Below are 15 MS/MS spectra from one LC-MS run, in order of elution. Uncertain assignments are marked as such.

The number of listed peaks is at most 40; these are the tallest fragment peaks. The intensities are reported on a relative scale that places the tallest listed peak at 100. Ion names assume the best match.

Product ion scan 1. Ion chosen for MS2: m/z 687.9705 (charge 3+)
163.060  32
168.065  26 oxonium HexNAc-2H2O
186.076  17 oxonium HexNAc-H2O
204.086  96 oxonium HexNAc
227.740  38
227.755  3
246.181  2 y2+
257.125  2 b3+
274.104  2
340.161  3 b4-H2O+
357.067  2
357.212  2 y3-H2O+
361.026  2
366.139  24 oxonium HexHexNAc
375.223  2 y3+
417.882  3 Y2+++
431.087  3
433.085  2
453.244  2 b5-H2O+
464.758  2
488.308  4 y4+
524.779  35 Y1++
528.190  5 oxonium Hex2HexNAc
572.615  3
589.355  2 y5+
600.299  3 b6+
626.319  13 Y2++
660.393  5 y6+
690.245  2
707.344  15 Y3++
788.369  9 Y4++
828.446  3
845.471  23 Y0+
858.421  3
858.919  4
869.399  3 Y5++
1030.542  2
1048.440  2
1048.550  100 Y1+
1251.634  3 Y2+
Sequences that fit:
1) AN[Glycan:HexNAc2Hex5]ATIEVK (confidence 0.90)
Mods: an N-glycan of composition HexNAc2Hex5 on N2; Intensity explained: 79%; Cleavages seen: 5 of 7; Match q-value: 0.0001; Residues the ladder does not order: A1-N2, V7-K8

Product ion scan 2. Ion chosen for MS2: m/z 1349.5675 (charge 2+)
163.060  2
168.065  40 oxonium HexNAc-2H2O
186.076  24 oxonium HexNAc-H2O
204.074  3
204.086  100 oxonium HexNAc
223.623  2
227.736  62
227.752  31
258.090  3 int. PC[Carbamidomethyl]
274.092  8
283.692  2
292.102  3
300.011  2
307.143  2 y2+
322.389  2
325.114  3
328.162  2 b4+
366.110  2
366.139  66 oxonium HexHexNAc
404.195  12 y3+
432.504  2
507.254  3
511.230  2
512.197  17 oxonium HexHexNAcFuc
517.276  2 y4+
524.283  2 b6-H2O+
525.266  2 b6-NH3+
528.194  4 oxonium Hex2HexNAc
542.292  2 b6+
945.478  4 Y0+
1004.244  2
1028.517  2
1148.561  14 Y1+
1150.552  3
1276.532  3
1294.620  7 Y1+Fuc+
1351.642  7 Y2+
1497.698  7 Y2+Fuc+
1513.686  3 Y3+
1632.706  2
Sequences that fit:
1) GGNVTLPC[Carbamidomethyl]K, glycosylated (about 1753 Da of glycan, composition uncertain) (confidence 0.90)

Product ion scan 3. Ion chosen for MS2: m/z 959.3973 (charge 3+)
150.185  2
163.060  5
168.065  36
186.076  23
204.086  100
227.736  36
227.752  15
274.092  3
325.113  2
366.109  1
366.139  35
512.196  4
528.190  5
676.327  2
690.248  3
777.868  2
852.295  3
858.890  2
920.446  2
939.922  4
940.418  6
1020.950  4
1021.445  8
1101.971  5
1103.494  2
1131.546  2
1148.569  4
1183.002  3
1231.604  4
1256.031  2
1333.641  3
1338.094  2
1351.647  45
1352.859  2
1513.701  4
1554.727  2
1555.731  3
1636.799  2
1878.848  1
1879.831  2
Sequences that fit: unassigned

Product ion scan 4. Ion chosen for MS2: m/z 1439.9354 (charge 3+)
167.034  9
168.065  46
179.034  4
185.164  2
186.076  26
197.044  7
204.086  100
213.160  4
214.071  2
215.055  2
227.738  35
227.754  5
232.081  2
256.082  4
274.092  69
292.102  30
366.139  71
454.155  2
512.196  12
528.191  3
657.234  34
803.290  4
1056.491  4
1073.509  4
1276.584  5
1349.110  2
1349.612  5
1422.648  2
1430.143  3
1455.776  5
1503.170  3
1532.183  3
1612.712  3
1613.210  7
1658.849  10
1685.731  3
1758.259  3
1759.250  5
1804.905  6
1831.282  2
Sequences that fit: unassigned

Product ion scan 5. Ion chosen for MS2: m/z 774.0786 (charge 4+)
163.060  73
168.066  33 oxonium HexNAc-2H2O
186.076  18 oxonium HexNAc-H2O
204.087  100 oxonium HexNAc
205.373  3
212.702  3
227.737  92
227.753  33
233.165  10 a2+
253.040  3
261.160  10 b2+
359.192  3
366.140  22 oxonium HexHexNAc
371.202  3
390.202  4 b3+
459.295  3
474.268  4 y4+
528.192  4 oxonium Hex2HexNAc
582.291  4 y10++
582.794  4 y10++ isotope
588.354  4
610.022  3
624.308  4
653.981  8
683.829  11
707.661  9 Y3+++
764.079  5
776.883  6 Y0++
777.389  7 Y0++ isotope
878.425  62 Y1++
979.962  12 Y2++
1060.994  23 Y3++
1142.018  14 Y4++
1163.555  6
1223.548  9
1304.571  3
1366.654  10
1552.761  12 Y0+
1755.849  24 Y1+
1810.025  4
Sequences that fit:
1) FLEPYN[Glycan:HexNAc2Hex7]DSIQAQK (confidence 0.90)
Mods: an N-glycan of composition HexNAc2Hex7 on N6; Intensity explained: 57%; Cleavages seen: 3 of 12; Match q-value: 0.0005; Residues the ladder does not order: F1-L2, P4-I9, Q10-K13

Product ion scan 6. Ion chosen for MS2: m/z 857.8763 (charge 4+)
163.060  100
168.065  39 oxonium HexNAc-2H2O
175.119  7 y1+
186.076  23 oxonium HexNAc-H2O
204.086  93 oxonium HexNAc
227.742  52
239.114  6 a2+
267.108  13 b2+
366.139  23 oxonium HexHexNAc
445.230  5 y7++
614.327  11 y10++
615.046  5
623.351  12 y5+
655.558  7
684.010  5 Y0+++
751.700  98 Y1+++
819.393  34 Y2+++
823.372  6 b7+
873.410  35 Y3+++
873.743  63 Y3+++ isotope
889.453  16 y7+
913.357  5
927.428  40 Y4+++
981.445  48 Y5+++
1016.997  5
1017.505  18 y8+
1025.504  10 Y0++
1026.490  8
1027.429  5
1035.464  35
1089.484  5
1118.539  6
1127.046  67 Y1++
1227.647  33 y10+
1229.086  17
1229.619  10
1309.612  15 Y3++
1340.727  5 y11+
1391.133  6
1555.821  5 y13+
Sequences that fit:
1) HEN[Glycan:HexNAc2Hex6]NTNLPIQHEFSLTR (confidence 0.90)
Mods: an N-glycan of composition HexNAc2Hex6 on N3; Intensity explained: 73%; Cleavages seen: 8 of 16; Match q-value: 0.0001; Residues the ladder does not order: H1-E2, T5-N6, P8-I9, H11-E12, F13-T16

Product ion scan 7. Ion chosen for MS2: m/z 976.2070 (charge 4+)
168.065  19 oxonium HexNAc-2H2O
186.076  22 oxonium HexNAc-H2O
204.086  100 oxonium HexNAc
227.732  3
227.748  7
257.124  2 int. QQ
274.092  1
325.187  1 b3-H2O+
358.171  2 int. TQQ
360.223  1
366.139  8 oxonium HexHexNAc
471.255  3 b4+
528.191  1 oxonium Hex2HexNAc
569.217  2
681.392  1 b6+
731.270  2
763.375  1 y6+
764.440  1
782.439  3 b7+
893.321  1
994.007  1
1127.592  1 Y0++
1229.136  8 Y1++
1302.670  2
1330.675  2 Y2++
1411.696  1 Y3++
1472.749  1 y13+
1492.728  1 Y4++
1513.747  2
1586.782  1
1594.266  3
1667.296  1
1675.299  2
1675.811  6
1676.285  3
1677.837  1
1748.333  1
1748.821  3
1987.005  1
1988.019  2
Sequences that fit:
1) ITQQPLTPASQVNLTC[Carbamidomethyl]QVQK carrying about 1648 Da of N-glycan of unsettled composition (confidence 0.90)

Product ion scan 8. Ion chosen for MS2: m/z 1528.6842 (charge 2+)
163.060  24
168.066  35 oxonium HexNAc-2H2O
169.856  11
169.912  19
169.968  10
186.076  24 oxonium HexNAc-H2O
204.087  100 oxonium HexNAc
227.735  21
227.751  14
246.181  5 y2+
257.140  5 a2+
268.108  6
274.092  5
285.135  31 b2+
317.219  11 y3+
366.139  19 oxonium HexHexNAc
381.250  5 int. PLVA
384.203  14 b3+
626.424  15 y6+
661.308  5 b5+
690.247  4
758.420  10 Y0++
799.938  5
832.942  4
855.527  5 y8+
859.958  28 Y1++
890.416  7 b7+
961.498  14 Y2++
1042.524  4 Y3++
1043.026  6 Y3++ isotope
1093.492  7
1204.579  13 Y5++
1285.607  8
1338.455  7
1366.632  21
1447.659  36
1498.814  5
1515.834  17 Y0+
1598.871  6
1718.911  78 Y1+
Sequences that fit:
1) FHVN[Glycan:HexNAc2Hex7]YTQPLVAVK (confidence 0.90)
Mods: an N-glycan of composition HexNAc2Hex7 on N4; Intensity explained: 68%; Cleavages seen: 6 of 12; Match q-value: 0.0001; Residues the ladder does not order: F1-H2, N4-Y5, T6-Q7, P8-V10, V12-K13

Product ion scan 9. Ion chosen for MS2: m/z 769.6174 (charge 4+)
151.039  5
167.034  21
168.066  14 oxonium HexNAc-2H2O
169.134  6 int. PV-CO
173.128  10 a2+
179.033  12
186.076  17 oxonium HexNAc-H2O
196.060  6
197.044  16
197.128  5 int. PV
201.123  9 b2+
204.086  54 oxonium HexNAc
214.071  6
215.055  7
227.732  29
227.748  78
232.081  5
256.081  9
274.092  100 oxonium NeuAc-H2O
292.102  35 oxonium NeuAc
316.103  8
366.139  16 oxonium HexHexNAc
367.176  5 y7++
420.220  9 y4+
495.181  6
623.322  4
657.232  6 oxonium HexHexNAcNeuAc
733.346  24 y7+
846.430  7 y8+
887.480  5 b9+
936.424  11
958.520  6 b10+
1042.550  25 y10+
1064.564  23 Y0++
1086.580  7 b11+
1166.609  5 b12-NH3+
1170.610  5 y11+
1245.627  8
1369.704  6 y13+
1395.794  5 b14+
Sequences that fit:
1) TVLTGTSVQAQPVLPTDSASR + O-linked sugar of composition HexNAc1Hex1NeuAc2 (+947.323 Da) (site open) (confidence 0.90)

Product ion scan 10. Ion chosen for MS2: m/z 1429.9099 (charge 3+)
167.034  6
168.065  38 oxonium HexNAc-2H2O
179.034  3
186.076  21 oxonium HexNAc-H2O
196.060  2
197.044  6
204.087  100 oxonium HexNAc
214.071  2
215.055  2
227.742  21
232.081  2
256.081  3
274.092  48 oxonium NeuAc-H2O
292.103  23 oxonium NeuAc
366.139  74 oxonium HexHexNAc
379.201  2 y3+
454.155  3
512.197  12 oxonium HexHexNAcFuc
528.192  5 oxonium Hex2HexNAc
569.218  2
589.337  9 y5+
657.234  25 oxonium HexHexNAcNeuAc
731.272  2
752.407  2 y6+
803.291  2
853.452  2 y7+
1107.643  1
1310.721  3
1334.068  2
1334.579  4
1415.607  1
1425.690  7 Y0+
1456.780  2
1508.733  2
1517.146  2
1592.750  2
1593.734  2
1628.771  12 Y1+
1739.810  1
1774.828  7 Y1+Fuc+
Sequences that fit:
1) NESLETYPLTMK carrying about 2862 Da of N-glycan of unsettled composition (confidence 0.90)

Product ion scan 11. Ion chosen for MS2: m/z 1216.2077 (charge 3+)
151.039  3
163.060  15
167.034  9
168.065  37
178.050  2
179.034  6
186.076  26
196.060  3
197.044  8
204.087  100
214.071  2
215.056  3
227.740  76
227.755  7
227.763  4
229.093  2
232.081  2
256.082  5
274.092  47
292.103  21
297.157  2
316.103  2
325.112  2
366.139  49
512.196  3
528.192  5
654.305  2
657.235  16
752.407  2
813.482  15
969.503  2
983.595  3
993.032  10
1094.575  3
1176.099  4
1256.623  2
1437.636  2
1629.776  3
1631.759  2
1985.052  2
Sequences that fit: not identified

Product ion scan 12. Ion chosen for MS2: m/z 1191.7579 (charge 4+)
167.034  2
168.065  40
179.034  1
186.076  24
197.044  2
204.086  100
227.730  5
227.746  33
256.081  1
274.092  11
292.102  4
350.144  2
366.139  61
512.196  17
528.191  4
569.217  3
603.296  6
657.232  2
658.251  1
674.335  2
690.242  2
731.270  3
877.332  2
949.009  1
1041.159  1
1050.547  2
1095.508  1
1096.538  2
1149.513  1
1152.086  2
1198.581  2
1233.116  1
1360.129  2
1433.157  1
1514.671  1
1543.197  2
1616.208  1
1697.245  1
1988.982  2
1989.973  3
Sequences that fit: no reliable match

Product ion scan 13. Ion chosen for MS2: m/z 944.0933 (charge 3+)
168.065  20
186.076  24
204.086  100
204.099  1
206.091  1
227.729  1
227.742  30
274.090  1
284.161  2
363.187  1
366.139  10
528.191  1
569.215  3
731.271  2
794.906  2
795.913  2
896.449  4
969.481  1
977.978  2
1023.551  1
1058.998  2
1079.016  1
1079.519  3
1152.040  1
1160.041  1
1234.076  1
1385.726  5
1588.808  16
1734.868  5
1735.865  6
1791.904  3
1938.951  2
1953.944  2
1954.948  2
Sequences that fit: no confident match

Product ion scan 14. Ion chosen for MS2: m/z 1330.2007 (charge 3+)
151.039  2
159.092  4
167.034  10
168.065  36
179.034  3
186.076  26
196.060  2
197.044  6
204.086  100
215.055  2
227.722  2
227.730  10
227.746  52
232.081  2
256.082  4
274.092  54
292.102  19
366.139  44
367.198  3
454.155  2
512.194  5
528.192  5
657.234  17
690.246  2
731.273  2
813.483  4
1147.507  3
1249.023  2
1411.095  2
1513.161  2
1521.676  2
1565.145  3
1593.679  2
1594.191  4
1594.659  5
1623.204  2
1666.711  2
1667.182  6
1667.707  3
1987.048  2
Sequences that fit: not identified

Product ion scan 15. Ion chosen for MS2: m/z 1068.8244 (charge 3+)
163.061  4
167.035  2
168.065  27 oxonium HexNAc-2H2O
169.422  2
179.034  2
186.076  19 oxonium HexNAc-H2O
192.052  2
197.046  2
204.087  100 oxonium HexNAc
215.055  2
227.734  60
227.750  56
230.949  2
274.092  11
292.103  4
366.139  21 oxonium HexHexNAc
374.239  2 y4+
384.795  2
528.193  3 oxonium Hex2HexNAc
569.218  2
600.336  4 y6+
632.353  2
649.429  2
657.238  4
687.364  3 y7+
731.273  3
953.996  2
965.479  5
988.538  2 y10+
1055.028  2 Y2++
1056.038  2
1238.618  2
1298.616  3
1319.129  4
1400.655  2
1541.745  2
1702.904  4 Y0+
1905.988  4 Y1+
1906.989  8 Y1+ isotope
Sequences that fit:
1) NC[Carbamidomethyl]TLLLSTLSPELGGK carrying about 1502 Da of N-glycan of unsettled composition (confidence 0.90)

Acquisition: The proteins underwent trypsin digestion. Spectra were acquired by HCD fragmentation.